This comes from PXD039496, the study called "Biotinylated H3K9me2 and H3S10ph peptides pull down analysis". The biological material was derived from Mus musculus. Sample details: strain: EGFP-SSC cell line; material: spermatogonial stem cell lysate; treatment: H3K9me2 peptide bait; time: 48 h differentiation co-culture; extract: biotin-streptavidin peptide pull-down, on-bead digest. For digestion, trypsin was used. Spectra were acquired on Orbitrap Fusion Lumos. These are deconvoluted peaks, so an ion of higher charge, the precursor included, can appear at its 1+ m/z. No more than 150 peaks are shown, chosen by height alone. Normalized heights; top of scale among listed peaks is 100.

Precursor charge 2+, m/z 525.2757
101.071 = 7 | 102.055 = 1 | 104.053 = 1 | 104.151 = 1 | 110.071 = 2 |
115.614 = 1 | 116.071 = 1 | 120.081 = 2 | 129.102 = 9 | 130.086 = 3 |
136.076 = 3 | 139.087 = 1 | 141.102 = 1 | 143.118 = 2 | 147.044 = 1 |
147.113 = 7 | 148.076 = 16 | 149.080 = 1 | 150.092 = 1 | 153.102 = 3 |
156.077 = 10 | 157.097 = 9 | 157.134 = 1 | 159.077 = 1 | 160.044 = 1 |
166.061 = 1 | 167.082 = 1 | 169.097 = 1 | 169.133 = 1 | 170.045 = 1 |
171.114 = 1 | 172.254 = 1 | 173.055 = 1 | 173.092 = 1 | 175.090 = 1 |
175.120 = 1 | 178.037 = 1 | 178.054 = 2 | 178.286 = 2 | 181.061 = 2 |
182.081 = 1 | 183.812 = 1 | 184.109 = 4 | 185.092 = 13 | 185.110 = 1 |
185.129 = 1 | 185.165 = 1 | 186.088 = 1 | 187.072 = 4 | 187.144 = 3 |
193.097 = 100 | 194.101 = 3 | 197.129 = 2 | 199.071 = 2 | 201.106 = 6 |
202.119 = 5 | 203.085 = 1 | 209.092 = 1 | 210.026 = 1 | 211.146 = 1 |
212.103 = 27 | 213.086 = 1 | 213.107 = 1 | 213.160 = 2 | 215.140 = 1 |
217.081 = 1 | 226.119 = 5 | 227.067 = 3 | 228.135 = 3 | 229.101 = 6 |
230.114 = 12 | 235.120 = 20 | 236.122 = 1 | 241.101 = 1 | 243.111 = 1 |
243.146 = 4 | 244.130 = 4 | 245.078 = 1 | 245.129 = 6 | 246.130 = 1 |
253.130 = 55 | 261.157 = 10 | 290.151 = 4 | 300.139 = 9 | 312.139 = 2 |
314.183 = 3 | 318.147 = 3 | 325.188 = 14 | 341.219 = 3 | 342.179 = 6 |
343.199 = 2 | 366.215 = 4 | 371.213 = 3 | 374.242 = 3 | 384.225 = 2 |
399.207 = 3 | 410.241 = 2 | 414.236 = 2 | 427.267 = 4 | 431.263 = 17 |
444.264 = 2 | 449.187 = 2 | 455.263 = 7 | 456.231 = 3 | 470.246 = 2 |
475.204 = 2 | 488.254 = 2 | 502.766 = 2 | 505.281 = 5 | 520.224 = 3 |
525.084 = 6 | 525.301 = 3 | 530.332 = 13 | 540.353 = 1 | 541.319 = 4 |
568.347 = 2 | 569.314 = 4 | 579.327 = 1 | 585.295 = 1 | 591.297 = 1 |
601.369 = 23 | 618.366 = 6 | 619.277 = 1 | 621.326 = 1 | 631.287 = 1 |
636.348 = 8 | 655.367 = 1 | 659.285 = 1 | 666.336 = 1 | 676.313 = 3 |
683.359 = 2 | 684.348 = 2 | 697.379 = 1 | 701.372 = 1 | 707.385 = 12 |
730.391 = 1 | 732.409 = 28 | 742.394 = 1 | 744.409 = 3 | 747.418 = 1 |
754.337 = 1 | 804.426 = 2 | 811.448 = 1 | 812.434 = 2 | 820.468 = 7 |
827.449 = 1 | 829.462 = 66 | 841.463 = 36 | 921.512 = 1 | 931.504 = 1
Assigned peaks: M immonium at 104.053; y1-H2O at 129.102; y1-NH3 at 130.086; Y immonium at 136.076; internal-AV-CO at 143.118; y1 at 147.113; internal-VG at 157.097; internal-AV at 171.114; internal-MA-CO at 175.090; a1 at 193.097; a1 13C at 194.101; internal-PM-CO at 201.106; internal-MA at 203.085; internal-LN at 228.135; internal-PM at 229.101; y2-H2O at 243.146; y2-NH3 at 244.130; y2 at 261.157; a2 at 290.151; b2-H2O at 300.139; b2 at 318.147; internal-AVGL at 341.219; y3 at 374.242; internal-VGLN at 384.225; internal-PMAV at 399.207; y4-NH3 at 414.236; y4 at 431.263; b3 at 449.187; internal-PMAVG at 456.231; b4 at 520.224; y5 at 530.332; internal-PMAVGL at 569.314; y6 at 601.369; b6 at 676.313; y7 at 732.409; y8-NH3 at 812.434; y8 at 829.462
Sequence: (+57.02)-YPMAVGLNK
Chance of being right: 0.90
Other possibilities: nothing close
Elemental formula: C47H76N12O13S; Calculated mass: 1048.5376 Da; Precursor error: -0.7 ppm; Bond coverage: 8 of 8; Protein: Large ribosomal subunit protein eL36 (Rpl36, P47964); Protein positions: 5-13; Measured neutral mass: 1048.537 Da